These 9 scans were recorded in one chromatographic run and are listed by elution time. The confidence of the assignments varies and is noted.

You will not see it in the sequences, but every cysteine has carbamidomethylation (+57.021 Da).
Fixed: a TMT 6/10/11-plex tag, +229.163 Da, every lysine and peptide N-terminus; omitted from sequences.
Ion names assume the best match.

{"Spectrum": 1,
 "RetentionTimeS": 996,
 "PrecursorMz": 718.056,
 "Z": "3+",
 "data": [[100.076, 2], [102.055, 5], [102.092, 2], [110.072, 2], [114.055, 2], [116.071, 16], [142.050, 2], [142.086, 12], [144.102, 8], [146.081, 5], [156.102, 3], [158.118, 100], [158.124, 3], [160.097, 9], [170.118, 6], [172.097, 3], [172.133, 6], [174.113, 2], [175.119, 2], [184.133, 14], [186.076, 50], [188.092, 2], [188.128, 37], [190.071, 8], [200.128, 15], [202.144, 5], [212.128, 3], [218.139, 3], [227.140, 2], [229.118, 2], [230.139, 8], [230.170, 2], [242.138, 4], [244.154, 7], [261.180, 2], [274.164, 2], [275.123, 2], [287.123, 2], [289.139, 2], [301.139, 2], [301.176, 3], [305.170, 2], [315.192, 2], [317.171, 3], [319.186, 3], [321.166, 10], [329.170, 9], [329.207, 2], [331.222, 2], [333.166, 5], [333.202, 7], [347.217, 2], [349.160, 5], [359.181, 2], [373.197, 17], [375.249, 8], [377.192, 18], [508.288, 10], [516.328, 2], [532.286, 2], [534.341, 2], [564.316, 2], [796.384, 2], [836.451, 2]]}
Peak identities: nothing assigned
First choice: no confident match
Observed mass: 2151.146 Da

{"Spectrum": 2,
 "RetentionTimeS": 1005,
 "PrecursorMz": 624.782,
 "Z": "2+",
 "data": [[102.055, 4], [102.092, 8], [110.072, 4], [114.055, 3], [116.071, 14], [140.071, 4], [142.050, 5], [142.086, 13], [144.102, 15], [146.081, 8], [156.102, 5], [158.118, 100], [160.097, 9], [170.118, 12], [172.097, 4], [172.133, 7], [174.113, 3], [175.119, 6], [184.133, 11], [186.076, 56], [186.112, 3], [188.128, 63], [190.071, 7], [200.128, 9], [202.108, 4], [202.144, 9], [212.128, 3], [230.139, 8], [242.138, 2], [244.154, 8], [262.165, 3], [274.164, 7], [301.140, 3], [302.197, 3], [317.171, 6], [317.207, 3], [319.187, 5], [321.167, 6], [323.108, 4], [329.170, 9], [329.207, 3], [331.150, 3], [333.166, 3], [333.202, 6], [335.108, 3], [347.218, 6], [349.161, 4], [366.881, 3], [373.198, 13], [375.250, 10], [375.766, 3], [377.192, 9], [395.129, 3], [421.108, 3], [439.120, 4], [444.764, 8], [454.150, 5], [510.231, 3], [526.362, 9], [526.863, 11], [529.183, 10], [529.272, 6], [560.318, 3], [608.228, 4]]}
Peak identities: nothing assigned
First choice: none found
Observed mass: 1247.549 Da

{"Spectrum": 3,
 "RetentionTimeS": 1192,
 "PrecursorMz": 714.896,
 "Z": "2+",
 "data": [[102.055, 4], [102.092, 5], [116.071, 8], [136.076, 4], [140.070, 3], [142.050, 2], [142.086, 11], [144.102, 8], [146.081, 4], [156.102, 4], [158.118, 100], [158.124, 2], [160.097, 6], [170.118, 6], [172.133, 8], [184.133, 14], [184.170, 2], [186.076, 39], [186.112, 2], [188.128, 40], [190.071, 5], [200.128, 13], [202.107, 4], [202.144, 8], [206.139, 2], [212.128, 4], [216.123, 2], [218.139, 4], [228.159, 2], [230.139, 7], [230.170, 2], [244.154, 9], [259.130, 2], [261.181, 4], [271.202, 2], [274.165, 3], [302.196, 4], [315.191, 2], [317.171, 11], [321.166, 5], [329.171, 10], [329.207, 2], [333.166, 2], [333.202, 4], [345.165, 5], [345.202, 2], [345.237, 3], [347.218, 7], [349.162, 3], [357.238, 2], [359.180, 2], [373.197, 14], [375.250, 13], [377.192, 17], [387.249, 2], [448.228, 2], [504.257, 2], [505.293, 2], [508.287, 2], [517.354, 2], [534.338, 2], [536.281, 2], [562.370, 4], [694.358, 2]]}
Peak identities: nothing assigned
First choice: none found
Observed mass: 1427.777 Da

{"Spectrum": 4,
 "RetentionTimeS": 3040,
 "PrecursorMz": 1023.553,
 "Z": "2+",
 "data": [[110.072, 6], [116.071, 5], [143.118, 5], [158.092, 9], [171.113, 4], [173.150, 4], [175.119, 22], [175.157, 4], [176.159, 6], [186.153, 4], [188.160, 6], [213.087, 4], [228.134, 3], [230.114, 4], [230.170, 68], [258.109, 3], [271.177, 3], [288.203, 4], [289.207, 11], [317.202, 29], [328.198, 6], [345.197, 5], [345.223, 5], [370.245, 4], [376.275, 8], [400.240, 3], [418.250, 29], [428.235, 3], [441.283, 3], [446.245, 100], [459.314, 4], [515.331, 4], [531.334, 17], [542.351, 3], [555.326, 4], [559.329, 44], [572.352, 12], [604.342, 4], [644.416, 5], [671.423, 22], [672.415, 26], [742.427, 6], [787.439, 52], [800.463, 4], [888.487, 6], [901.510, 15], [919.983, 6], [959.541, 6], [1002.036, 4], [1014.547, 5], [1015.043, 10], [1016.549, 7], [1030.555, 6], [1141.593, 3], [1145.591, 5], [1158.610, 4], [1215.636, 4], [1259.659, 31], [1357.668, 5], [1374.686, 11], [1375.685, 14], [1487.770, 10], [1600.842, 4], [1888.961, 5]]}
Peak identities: y_1 +R = 175.119; y_2 +L = 288.203; y_3 +G = 345.223; y_5 +GL = 515.331; y_6 +G = 572.352; y_7 +V = 671.423; y_8 +E = 800.463; y_9 +T = 901.510; y_10 +E = 1030.555; y_11 +Q = 1158.610; y_12 +T = 1259.659; y_13 +D = 1374.686; y_14 +L = 1487.770; y_15 +I = 1600.842; b_1 +S = 317.202; b_2 +E = 446.245; b_3 +I = 559.329; b_4 +L = 672.415; b_5 +D = 787.439; b_6 +T = 888.487; b_7 +Q = 1016.549; b_8 +E = 1145.591; b_10 +TE = 1375.685; y_1-NH3 = 158.092; y_2-NH3 = 271.177; y_3-NH3 = 328.198; y_4-NH3 = 441.283; y_6-NH3 = 555.326; y_11-NH3 = 1141.593; b_2-H2O = 428.235; b_10-H2O = 1357.668; a_1 = 289.207; a_2 = 418.250; a_3 = 531.334; a_4 = 644.416; precursor-H2O++ = 1014.547; precursor-NH3++ = 1015.043; int GL-CO = 143.118; int GL = 171.113; int GGL = 228.134; int TQ = 230.114; int QE = 258.109; intact tag = 230.170
First choice: SEILDTQETEVGGLGLR (near certain, 99%)
Elemental formula: C84[13C]4H149N22[15N]O32
Theoretical neutral mass: 2045.0844 Da
Backbone bonds with an ion: 15 of 16
Organism: Mus musculus
Observed mass: 2045.091 Da

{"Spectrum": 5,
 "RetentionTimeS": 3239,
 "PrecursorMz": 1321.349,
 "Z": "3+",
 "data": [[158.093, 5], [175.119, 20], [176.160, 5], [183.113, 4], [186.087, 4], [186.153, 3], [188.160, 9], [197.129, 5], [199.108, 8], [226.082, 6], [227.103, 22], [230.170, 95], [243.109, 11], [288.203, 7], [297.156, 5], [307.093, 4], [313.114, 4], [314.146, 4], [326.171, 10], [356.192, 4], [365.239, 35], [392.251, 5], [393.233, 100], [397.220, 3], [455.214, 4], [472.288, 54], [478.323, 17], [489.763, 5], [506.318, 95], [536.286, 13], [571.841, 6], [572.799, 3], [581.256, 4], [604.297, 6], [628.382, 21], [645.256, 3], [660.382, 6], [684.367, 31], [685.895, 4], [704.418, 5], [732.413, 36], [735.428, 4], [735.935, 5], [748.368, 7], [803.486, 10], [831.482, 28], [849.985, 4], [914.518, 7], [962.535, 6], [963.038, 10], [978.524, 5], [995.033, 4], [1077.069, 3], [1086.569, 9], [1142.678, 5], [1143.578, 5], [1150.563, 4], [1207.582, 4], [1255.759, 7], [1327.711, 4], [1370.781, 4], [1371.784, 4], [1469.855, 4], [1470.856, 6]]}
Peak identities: y_1 +R = 175.119; y_2 +I = 288.203; y_4 +M(+15.99)T = 536.286; y_6 +PD = 748.368; y_9++ +ITK = 660.382; b_1 +Y = 393.233; b_2 +L = 506.318; b_4 +PE = 732.413; b_5 +V = 831.482; b_6 +M(+15.99) = 978.524; b_8 +GD = 1150.563; b_9 +G = 1207.582; y_1-NH3 = 158.093; y_4-CH4SO = 472.288; y_6-CH4SO = 684.367; y_8-CH4SO = 1142.678; y_9-CH4SO = 1255.759; y_9-CH4SO++ = 628.382; y_10-CH4SO = 1370.781; y_11-CH4SO = 1469.855; b_6-CH4SO = 914.518; b_8-CH4SO = 1086.569; b_11-CH4SO = 1327.711; a_1 = 365.239; a_2 = 478.323; a_4 = 704.418; a_5 = 803.486; int AN = 186.087; int PE-CO = 199.108; int PE = 227.103; int NQ = 243.109; int ANQ = 314.146; int PEV = 326.171; int NQI = 356.192; int PEVE = 455.214; int PEVM(+15.99)GD = 645.256; intact tag = 230.170; y_10-CH4SO isotope = 1371.784; y_11-CH4SO isotope = 1470.856
First choice: YLPEVM(+15.99)GDGLANQINNPEVEVDITKPDM(+15.99)TIR (very likely, 90%)
Elemental formula: C166[13C]8H283N41[15N]2O57S2
Theoretical neutral mass: 3961.0219 Da
Backbone bonds with an ion: 12 of 30
Organism: Mus musculus
Observed mass: 3961.025 Da

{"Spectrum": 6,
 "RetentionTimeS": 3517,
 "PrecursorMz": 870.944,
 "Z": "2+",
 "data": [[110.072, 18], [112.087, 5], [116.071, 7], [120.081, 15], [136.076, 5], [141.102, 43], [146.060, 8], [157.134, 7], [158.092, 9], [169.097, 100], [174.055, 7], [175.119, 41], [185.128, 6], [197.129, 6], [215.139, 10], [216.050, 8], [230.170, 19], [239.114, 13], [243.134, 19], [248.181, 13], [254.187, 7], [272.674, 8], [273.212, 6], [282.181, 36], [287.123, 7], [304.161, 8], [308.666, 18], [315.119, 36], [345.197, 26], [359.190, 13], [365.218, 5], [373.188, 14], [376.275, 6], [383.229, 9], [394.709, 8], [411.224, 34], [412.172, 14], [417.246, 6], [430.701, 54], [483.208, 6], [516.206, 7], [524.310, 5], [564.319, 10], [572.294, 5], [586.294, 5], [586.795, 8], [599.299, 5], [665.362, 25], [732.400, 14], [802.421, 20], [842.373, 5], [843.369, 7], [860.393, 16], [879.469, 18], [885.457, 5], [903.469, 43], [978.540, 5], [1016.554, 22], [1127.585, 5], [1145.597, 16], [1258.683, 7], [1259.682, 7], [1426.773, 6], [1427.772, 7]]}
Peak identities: nothing assigned
First choice: no reliable match
Observed mass: 1739.873 Da

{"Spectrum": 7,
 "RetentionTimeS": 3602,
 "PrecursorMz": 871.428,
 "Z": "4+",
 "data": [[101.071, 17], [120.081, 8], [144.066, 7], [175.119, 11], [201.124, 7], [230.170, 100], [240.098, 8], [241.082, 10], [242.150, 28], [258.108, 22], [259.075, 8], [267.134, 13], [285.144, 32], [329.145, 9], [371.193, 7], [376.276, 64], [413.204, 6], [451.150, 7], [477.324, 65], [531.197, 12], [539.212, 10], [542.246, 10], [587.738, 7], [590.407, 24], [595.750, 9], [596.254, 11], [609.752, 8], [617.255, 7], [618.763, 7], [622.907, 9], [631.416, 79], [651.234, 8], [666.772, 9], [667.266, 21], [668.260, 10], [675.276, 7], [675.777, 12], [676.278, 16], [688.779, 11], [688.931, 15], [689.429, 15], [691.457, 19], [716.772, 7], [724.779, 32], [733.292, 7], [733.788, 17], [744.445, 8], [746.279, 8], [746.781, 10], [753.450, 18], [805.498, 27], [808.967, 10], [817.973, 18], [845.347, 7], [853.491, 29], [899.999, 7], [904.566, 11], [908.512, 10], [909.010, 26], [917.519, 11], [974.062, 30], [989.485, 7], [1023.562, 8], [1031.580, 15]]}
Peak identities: nothing assigned
First choice: unidentified
Observed mass: 3481.683 Da

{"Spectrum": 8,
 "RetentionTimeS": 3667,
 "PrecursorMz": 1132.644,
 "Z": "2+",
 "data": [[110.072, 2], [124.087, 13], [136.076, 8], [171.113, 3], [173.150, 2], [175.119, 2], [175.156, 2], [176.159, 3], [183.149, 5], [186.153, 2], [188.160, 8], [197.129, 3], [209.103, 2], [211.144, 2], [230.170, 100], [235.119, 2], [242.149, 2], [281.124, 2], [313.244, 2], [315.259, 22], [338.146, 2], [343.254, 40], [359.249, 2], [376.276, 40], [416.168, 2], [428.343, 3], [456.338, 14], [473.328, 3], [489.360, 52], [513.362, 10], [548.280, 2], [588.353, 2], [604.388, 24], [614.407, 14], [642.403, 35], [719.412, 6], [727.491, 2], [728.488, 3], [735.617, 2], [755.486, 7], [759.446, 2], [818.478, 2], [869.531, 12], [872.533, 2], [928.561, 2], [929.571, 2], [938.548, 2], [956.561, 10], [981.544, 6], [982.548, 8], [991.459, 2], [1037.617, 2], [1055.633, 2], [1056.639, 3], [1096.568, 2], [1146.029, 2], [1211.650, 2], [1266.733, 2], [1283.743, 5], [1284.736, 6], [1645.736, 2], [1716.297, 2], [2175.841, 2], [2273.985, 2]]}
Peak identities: y_1 +K = 376.276; y_2 +I = 489.360; y_3 +D = 604.388; y_4 +D = 719.412; y_5 +V = 818.478; y_6 +Y = 981.544; y_7 +D = 1096.568; b_1 +L = 343.254; b_2 +L = 456.338; b_3 +G = 513.362; b_4 +E = 642.403; b_5 +I = 755.486; b_6 +N = 869.531; b_7 +S = 956.561; b_8 +V = 1055.633; b_10 +ID = 1283.743; y_1-NH3 = 359.249; b_7-H2O = 938.548; b_8-H2O = 1037.617; a_1 = 315.259; a_2 = 428.343; a_4 = 614.407; a_5 = 727.491; a_7 = 928.561; int LG = 171.113; Y immonium = 136.076; intact tag = 230.170; a_7 isotope = 929.571; b_8 isotope = 1056.639; b_10 isotope = 1284.736
First choice: LLGEINSVIDYVDDIK (near certain, 99%)
Elemental formula: C97[13C]8H172N20[15N]2O32
Theoretical neutral mass: 2263.2717 Da
Backbone bonds with an ion: 15 of 15
Organism: Mus musculus
Observed mass: 2263.273 Da

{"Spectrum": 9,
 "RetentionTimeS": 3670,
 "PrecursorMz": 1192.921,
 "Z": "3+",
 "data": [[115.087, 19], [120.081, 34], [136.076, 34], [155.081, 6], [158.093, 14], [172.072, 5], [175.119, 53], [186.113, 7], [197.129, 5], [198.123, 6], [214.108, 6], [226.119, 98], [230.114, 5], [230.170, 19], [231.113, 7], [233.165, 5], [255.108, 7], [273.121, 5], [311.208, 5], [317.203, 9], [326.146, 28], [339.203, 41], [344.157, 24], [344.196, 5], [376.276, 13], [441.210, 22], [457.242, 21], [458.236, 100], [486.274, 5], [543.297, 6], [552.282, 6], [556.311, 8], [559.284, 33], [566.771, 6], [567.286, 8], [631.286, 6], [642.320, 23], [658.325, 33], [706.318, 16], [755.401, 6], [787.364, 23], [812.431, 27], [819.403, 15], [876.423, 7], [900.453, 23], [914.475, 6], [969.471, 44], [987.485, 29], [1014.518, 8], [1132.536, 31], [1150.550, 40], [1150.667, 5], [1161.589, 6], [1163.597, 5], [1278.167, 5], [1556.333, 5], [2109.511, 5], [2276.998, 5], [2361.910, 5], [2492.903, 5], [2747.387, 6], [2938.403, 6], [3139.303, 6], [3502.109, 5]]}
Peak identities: y_1 +R = 175.119; y_4 +PGE = 458.236; y_5 +T = 559.284; y_6 +M(+15.99) = 706.318; y_7 +I = 819.403; y_8 +G = 876.423; b_1 +S = 317.203; b_3 +PE = 543.297; b_4 +D = 658.325; b_5 +E = 787.364; b_6 +L = 900.453; b_7 +S = 987.485; b_8 +Y = 1150.550; y_1-NH3 = 158.093; y_3-NH3 = 344.157; y_4-NH3 = 441.210; y_6-CH4SO = 642.320; y_7-CH4SO = 755.401; y_8-CH4SO = 812.431; y_10-CH4SO = 1014.518; y_11-CH4SO = 1161.589; b_7-H2O = 969.471; b_8-H2O = 1132.536; int PG = 155.081; int PQ-CO = 198.123; int PQ = 226.119; int TAG = 230.114; int PQL = 339.203; int PQLF = 486.274; F immonium = 120.081; Y immonium = 136.076; intact tag = 230.170
First choice: SPEDELSYPQLFTAGMLSGVFTTGIM(+15.99)TPGER (very likely, 90%)
Elemental formula: C155[13C]4H247N36[15N]O52S2
Theoretical neutral mass: 3575.7367 Da
Backbone bonds with an ion: 13 of 30
Organism: Mus musculus
Observed mass: 3575.741 Da

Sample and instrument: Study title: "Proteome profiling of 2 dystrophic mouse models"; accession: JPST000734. Sampled organism(s): Mus musculus. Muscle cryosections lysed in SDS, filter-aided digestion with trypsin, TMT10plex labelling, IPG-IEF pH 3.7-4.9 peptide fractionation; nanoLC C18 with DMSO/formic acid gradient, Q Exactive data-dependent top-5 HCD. Experimental condition: strain: C57BL/6 background; material: tibialis anterior muscle; health: mixed: healthy and Duchenne muscular dystrophy models; time: 80 weeks of age; multiplexed genotypes: wild type, mdx, mdx52 (3 mice each); fraction: IEF fraction 15. Peptides were produced with trypsin as the protease. Acquisition details: instrument Q Exactive, fragmentation HCD.